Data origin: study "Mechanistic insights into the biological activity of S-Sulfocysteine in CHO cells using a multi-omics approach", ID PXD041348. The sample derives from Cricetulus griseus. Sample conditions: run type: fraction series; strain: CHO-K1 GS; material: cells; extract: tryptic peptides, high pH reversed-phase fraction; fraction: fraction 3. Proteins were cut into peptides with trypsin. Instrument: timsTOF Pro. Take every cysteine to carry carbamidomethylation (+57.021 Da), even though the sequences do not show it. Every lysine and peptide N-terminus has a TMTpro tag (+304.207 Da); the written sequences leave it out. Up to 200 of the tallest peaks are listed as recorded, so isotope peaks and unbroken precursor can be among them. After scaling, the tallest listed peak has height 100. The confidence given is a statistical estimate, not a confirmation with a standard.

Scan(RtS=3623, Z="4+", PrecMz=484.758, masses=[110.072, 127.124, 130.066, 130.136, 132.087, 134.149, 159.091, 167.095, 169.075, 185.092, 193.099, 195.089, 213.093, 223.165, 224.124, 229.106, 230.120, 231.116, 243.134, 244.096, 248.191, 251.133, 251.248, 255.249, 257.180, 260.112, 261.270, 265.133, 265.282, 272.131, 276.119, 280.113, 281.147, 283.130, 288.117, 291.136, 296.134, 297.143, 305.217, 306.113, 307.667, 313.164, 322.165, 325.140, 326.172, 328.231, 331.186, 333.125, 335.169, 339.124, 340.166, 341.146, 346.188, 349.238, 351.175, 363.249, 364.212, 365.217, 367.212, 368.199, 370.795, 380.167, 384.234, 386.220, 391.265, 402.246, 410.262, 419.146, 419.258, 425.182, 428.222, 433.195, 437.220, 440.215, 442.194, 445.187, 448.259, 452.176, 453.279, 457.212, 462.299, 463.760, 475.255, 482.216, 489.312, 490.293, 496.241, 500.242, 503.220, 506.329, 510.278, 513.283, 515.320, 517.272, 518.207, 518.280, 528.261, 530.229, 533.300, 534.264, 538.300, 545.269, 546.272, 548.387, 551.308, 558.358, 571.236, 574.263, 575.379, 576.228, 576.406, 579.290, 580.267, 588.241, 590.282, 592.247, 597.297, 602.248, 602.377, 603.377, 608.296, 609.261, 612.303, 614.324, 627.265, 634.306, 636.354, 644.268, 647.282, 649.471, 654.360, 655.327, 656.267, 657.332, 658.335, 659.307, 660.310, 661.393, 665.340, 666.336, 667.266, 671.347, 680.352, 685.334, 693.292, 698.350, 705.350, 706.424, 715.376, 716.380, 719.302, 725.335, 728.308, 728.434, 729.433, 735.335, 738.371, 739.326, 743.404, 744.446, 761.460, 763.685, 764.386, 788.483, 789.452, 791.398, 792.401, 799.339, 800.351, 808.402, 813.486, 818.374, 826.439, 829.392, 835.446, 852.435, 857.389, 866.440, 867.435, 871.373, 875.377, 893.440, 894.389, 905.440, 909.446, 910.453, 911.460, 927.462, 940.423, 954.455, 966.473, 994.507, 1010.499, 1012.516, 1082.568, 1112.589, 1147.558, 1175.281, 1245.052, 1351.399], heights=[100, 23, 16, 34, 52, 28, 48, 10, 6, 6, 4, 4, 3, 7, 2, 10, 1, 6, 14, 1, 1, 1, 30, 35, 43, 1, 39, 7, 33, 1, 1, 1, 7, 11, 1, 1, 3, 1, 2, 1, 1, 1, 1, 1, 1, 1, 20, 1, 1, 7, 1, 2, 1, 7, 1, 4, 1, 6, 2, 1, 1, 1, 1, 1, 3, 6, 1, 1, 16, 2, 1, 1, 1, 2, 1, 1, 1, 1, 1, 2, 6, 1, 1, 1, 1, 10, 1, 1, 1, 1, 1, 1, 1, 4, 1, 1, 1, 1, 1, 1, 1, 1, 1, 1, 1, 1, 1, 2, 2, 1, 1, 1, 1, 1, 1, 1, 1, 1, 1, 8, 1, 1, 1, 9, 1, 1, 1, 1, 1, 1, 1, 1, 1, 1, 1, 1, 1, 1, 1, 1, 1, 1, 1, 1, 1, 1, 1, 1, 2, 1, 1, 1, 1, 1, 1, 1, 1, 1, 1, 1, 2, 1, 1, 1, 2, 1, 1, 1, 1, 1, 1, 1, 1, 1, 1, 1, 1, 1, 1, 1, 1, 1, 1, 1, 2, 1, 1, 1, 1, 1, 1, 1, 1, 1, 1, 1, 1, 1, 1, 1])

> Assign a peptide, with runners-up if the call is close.
NALWHTGHTPDQVR
Match probability: 99%

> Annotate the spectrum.
402.246 y3
517.272 y4
614.324 y5
307.667 y5^2
715.376 y6
852.435 y7
909.446 y8
1010.499 y9
1147.558 y10
419.258 b1
490.293 b2
603.377 b3
789.452 b4
463.760 b5^2
384.234 y3-H2O
500.242 y4-NH3
597.297 y5-NH3
698.350 y6-NH3
391.265 a1
462.299 a2
575.379 a3
761.460 a4
296.134 int. HTG
341.146 int. PDQ
433.195 int. HTGH
440.215 int. PDQV
442.194 int. TPDQ
482.216 int. WHTG
110.072 imm(H)
159.091 imm(W)
127.124 reporter
130.136 reporter
134.149 reporter
518.280 y4 iso1
716.380 y6 iso1
910.453 y8 iso1